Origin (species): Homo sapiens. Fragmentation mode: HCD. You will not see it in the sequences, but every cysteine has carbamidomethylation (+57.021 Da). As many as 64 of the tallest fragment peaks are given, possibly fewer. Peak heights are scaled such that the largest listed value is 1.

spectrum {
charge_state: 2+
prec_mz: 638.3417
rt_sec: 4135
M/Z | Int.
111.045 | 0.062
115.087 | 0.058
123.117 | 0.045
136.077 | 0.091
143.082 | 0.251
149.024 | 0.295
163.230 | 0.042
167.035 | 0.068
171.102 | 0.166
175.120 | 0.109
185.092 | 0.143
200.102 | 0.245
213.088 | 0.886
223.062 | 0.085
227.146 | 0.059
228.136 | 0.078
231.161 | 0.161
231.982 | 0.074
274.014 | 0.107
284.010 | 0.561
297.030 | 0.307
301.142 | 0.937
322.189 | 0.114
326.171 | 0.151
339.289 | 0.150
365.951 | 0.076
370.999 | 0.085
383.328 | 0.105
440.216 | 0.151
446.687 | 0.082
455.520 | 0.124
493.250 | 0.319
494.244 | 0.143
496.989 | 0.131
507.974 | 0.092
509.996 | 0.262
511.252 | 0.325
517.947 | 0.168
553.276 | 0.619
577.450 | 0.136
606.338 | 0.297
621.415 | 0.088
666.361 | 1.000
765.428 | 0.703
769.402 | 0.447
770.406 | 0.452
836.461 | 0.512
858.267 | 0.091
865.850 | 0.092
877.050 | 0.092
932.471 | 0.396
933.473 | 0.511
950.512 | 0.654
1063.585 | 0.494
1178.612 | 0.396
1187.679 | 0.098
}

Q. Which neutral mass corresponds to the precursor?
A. M = (m/z − 1.00728) × 2 = 1274.669 Da.

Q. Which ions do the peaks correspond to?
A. {"y5": 666.361, "b2": 213.088, "y6": 765.428, "y8": 950.512, "y4": 553.276, "y7": 836.461, "y8-17": 933.473, "y9": 1063.585, "y10": 1178.612, "b5": 511.252, "b5-18": 493.250, "b4": 440.216, "b3": 326.171, "a2": 185.092, "y1": 175.120, "imm. Y": 136.077, "LN internal": 228.136}

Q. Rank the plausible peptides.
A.
1. PDLNAVLYTNR (prob. 0.99)

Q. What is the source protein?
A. Tetratricopeptide repeat protein 4 (TTC4, O95801), residues 113 to 123.

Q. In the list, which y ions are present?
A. y1, y4, y5, y6, y7, y8, y9 and y10.

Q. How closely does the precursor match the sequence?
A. Computed m/z 638.3382, giving +5.4 ppm error.